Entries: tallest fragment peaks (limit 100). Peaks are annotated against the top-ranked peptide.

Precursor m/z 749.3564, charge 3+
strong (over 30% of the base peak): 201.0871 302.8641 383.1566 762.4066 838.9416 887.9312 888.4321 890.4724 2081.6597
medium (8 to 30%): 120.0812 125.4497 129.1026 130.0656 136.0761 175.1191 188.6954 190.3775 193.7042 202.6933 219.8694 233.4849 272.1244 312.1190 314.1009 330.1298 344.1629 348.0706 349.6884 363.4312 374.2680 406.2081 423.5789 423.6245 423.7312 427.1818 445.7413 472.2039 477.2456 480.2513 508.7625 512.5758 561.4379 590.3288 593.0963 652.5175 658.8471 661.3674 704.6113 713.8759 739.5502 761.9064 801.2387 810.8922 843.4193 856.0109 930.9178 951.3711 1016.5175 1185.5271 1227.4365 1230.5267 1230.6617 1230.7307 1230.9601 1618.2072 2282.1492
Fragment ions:
  175.12 y1+ +R
  890.47 y7+
  445.74 y7++
  1185.53 y10+ +AGS(ph)
  810.89 y15++
  887.93 y17++ +PG
  201.09 b2+ +EA
  330.13 b3+ +E
  472.20 b5+ +AA
  480.25 y8-H3PO4++
  1016.52 y9-H3PO4+
  508.76 y9-H3PO4++
  761.91 y15-H3PO4++
  838.94 y17-H3PO4++
  312.12 b3-H2O+
  383.16 b4-H2O+
  272.12 int AEA
  406.21 int PGPPG
  477.25 int PGPPGA
  120.08 Imm-F
  888.43 y17++ iso1
Best hit: EAEAAPGPPGALAGS(ph)PTELQFR 90%
Molecular formula: C95H149N26O35P
Error: +2.6 ppm
Explained intensity: 44%
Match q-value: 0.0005
Protein: Arf-GAP with coiled-coil, ANK repeat and PH domain-containing protein 3 (ACAP3, Q96P50)
Position in protein: 799-820
Taxon: Homo sapiens
Measured neutral mass: 2245.047 Da
Stretches of unproven order: E1-A2, P6-G7, P8-L12, A13-S15, P16-F21

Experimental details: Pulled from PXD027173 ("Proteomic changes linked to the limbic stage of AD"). The specimen is from Homo sapiens. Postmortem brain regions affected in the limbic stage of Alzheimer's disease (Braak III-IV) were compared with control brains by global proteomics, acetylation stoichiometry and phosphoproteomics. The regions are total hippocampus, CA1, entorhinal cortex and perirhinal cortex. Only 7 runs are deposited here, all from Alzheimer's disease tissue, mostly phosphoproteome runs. The sample: material: brain tissue, entorhinal cortex; clinical group: Alzheimer's disease (Braak stage III-IV); extract: Fe(III)-IMAC phosphopeptide enrichment. Proteins were digested with trypsin. Acquired on Q Exactive HF with HCD.